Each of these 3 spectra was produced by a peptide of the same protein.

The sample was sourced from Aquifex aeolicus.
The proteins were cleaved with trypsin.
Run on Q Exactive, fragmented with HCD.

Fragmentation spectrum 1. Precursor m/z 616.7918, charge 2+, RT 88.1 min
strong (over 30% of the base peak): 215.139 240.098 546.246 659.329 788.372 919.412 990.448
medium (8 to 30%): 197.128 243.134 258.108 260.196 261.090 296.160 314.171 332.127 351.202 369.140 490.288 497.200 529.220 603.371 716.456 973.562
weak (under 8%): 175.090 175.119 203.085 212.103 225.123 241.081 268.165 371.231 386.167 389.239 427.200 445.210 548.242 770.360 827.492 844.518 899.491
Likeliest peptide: ELAMEIPNC[Carbamidomethyl]R
Chance of being right: 0.99
Peak identities:
m/z 175.09: AM-28 internal
m/z 175.12: y1
m/z 203.09: AM internal
m/z 212.10: PN internal
m/z 215.14: a2
m/z 225.12: b2-18
m/z 243.13: b2
m/z 261.09: ME internal
m/z 296.16: b3-18
m/z 314.17: b3
m/z 332.13: AME internal
m/z 427.20: b4-18
m/z 445.21: b4
m/z 529.22: y4-17
m/z 546.25: y4
m/z 659.33: y5
m/z 770.36: y6-18
m/z 788.37: y6
m/z 919.41: y7
m/z 990.45: y8

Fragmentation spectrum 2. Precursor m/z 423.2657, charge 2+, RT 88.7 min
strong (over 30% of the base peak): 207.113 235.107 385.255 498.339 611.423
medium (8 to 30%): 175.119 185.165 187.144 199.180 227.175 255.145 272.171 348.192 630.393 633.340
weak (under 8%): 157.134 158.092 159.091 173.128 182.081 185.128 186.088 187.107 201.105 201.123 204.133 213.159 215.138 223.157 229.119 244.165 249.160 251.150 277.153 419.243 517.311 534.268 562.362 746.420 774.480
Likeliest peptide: AYLLIPR
Chance of being right: 0.99
Peak identities:
m/z 158.09: y1-17
m/z 175.12: y1
m/z 199.18: LL-28 internal
m/z 207.11: a2
m/z 227.18: LL internal
m/z 235.11: b2
m/z 249.16: YL-28 internal
m/z 255.15: y2-17
m/z 272.17: y2
m/z 277.15: YL internal
m/z 348.19: b3
m/z 385.26: y3
m/z 498.34: y4
m/z 611.42: y5
m/z 774.48: y6

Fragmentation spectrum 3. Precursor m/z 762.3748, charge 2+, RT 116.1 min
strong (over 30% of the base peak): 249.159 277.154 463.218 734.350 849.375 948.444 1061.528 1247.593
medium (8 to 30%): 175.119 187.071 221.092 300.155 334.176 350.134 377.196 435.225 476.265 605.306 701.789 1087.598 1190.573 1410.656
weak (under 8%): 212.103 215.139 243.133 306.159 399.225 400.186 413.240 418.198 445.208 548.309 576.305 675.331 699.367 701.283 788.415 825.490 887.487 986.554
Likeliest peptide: LYGEIVDEEVAMR
Chance of being right: 0.99
Peak identities:
m/z 175.12: y1
m/z 187.07: GE internal
m/z 215.14: EI-28 internal
m/z 221.09: YG internal
m/z 243.13: EI internal
m/z 249.16: a2
m/z 277.15: b2
m/z 300.16: GEI internal
m/z 306.16: y2
m/z 334.18: b3
m/z 350.13: YGE internal
m/z 377.20: y3
m/z 399.23: GEIV internal
m/z 435.23: a4
m/z 445.21: b4-18
m/z 463.22: b4
m/z 476.27: y4
m/z 548.31: a5
m/z 576.31: b5
m/z 605.31: y5
m/z 734.35: y6
m/z 849.38: y7
m/z 948.44: y8
m/z 1061.53: y9
m/z 1190.57: y10
m/z 1247.59: y11
m/z 1410.66: y12

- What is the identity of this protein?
  2-oxoglutarate:ferredoxin oxidoreductase (aq_1166, O67228).

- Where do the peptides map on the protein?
  LYGEIVDEEVAMR (39-51), ELAMEIPNCR (88-97), AYLLIPR (229-235).

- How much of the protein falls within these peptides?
  30 of 244 residues covered (12%).